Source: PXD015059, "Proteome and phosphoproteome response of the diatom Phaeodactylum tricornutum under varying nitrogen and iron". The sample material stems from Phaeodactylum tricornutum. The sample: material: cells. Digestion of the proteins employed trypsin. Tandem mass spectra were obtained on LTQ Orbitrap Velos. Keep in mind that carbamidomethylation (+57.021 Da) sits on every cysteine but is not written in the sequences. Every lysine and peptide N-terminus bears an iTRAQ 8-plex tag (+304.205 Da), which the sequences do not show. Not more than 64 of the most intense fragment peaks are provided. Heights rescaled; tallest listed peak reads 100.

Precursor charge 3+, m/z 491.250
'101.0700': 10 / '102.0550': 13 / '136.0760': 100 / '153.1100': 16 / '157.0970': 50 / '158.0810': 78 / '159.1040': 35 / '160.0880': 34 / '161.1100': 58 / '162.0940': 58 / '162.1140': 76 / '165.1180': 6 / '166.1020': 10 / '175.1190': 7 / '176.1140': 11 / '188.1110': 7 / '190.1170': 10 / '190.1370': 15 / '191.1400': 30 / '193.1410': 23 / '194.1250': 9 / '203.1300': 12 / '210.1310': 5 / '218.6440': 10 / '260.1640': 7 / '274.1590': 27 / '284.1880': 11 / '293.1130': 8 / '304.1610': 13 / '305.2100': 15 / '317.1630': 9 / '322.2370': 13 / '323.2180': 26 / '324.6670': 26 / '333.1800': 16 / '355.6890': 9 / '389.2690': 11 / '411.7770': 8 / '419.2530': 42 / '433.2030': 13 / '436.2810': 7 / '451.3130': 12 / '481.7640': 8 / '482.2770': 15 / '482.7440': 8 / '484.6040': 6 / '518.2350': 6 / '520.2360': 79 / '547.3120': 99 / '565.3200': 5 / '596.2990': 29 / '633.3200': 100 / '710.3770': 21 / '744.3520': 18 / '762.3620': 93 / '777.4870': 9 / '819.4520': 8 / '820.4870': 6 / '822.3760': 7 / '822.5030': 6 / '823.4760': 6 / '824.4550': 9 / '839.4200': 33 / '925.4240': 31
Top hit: NQYELSEER
Probability: 99%
Monoisotopic mass: 1470.7257 Da; Cleavages seen: 8 of 8; From protein: Flavodoxin-like domain-containing protein (PTTT1_LOCUS35102, A0A8J9X989); Taxon: Phaeodactylum tricornutum; Order not shown by the fragments: none
Annotation: 633.3200 is y5, 136.0760 is Imm-Y, 547.3120 is b2, 762.3620 is y6, 520.2360 is y4, 419.2530 is b1, 839.4200 is b4, 925.4240 is y7, 710.3770 is b3, 744.3520 is y6-H2O, 305.2100 is whole tag, 433.2030 is y3, 304.1610 is y2, 102.0550 is Imm-E, 101.0700 is Imm-Q, 317.1630 is y5^2, 293.1130 is YE internal, 175.1190 is y1, 518.2350 is y8-H2O^2